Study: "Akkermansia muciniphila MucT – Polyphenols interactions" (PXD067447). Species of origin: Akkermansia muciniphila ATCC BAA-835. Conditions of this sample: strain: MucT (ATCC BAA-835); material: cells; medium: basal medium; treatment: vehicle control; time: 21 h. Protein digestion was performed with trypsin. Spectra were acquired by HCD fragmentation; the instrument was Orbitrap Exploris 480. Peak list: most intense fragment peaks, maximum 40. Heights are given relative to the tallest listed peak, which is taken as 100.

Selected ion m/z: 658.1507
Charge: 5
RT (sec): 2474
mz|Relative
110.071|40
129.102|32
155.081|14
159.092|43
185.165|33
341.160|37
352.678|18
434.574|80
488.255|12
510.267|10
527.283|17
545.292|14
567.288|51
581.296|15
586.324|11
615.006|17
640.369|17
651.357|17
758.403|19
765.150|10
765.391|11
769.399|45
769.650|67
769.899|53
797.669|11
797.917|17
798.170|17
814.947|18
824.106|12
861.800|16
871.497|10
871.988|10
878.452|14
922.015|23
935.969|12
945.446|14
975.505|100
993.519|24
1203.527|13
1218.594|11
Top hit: VISGRDMADEELKTLIVDGRTGILHGFTSR 0.90
Modifications: none | Elemental formula: C141H236N42O46S | Monoisotopic mass: 3285.7140 Da | Matched intensity: 51% | Protein: DNA topoisomerase (Amuc_0898, B2UQJ6) | Organism: Akkermansia muciniphila | Residues the ladder does not order: V1-D9, L12-K13, V17-D18, G19-I23, T28-R30
Fragment matches: 975.51 [b27+++], 434.57 [y12+++], 567.29 [y5], 110.07 [imm H], 185.17 [a2], 993.52 [b18++], 922.02 [y17++], 758.40 [y14++], 814.95 [y15++], 352.68 [y6++], 615.01 [y17+++], 651.36 [y12++], 861.80 [b24+++], 945.45 [b9], 1203.53 [b11], 824.11 [b23+++], 871.50 [y16++], 510.27 [y4]